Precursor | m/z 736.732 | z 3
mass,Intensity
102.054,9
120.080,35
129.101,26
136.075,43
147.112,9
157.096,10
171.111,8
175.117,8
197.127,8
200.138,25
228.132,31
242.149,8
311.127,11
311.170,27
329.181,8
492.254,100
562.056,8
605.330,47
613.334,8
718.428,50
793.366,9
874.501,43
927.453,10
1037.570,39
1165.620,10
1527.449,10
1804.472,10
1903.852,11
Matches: {"NLTMSALGVGVQYGVILPYGR": "probable, 90%"}
Modifications: none; Calculated mass: 2207.1773 Da; Backbone bonds with an ion: 9 of 20; Source protein: Peptidase M48 domain-containing protein (VC_A0581, Q9KM08); Location: 167-187; Species: Vibrio cholerae; Measured neutral mass: 2207.174 Da; Residues the ladder does not order: N1-L2, M4-V11, G14-V15, P18-G20
Fragment assignments: 492.254: y4, 718.428: y6, 605.330: y5, 136.075: Imm-Y, 874.501: y8, 1037.570: y9, 228.132: b2, 311.170: b3-H2O, 129.101: int(GV-CO), 200.138: a2, 927.453: b10-NH3, 157.096: int(GV), 1165.620: y10, 242.149: int(ALG), 175.117: y1, 171.111: int(LG), 329.181: b3

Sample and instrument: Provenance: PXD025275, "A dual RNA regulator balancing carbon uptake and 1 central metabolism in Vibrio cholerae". Sample organism: Vibrio cholerae O1 biovar El Tor str. N16961. Sample details: material: cell lysate immunoprecipitate; genotype: wild type with empty vector control; treatment: anti-FLAG pull-down; medium: LB; time: mid-log phase. Proteolytic enzyme: trypsin. These are HCD spectra acquired on Q Exactive Plus.